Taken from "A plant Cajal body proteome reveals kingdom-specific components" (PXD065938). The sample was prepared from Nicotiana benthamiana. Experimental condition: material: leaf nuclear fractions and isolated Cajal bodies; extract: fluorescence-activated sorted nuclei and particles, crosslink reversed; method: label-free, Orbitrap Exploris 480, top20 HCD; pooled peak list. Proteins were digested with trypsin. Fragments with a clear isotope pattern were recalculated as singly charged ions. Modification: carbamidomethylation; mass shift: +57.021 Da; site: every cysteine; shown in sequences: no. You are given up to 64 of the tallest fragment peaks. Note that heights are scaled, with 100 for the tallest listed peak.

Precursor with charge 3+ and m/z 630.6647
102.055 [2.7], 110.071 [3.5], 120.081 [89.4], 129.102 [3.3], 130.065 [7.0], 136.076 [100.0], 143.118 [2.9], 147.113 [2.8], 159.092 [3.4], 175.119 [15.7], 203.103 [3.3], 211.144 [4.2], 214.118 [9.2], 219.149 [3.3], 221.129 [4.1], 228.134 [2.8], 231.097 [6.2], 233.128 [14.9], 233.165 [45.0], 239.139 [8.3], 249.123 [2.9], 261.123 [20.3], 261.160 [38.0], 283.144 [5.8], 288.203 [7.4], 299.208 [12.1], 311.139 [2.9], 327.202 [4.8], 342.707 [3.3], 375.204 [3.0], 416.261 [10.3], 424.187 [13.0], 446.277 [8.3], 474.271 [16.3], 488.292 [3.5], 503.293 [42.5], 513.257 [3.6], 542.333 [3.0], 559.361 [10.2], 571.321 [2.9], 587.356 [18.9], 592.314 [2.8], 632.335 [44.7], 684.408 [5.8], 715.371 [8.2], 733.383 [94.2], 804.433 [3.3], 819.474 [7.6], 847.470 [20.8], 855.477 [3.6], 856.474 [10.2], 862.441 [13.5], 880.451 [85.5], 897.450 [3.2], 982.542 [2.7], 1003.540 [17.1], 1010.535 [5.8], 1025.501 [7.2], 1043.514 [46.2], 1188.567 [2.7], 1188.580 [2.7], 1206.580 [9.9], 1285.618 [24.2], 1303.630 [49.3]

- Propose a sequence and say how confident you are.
  1. IFVGGLPYYFTESQIR, probability 99%

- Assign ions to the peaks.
  102.055,immonium E
120.081,immonium F
136.076,immonium Y
175.119,y(1)+
203.103,TE-CO internal
211.144,LP internal
214.118,VGG internal
221.129,FT-CO internal
228.134,GGL internal
231.097,TE internal
233.128,PY-CO internal
233.165,a(2)+
249.123,FT internal
261.123,PY internal
261.160,b(2)+
283.144,YF-CO internal
288.203,y(2)+
311.139,YF internal
327.202,VGGL internal
416.261,y(3)+
424.187,PYY internal
446.277,a(5)+
474.271,b(5)+
503.293,y(4)+
513.257,y(8)-H2O++
559.361,a(6)+
587.356,b(6)+
632.335,y(5)+
684.408,b(7)+
715.371,y(6)-H2O+
733.383,y(6)+
819.474,a(8)+
847.470,b(8)+
862.441,y(7)-H2O+
880.451,y(7)+
982.542,a(9)+
1010.535,b(9)+
1025.501,y(8)-H2O+
1043.514,y(8)+
1188.567,y(9)-H2O+
1206.580,y(9)+
1285.618,y(10)-H2O+
1303.630,y(10)+